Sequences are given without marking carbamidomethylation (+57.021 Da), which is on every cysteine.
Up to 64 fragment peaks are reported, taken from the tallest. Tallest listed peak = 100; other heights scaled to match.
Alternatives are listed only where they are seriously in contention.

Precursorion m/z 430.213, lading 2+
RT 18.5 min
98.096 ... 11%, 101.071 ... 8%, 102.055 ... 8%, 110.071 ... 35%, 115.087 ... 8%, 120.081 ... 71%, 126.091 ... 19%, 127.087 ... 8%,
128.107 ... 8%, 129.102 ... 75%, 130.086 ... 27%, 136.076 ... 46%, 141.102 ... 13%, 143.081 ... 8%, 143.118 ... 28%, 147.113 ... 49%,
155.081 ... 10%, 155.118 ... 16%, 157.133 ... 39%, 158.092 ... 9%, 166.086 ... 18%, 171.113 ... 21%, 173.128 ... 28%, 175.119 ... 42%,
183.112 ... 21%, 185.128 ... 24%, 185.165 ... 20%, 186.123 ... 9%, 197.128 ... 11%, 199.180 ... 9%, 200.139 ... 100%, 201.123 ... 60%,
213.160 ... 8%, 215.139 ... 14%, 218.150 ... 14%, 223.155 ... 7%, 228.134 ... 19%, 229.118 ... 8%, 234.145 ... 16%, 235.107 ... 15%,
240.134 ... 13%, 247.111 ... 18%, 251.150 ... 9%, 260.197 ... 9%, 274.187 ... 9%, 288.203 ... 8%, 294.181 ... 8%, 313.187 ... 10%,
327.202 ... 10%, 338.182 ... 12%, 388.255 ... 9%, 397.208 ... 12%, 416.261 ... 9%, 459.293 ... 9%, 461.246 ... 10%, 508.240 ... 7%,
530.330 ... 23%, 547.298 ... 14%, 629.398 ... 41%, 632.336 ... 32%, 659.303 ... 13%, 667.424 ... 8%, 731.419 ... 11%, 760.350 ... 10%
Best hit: VTFDYSK 99%
Formula: C40H58N8O13 | Calculated mass: 858.4123 Da | Cleavages seen: 5 of 6 | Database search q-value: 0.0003 | Neutral mass: 858.411 Da | Residues whose order the peaks leave open: F3-D4
Interpreted peaks: 120.081 is imm. F; 129.102 is y1-H2O; 130.086 is y1-NH3; 136.076 is imm. Y; 147.113 is y1; 173.128 is a2; 183.112 is b2-H2O; 201.123 is b2; 234.145 is y2; 397.208 is y3; 659.303 is y5; 760.350 is y6

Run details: Mouse cecal microbial communities were incubated anaerobically in diluted medium with inulin, either unlabeled or uniformly 13C-labeled, to trace substrate assimilation into proteins by proteomic stable isotope probing. Samples were taken over a 24-hour time course (0–24 h) with biological replicates and analysed by label-free metaproteomics. The protease used was trypsin. For these measurements the instrument was Orbitrap Fusion and fragmentation was done by HCD.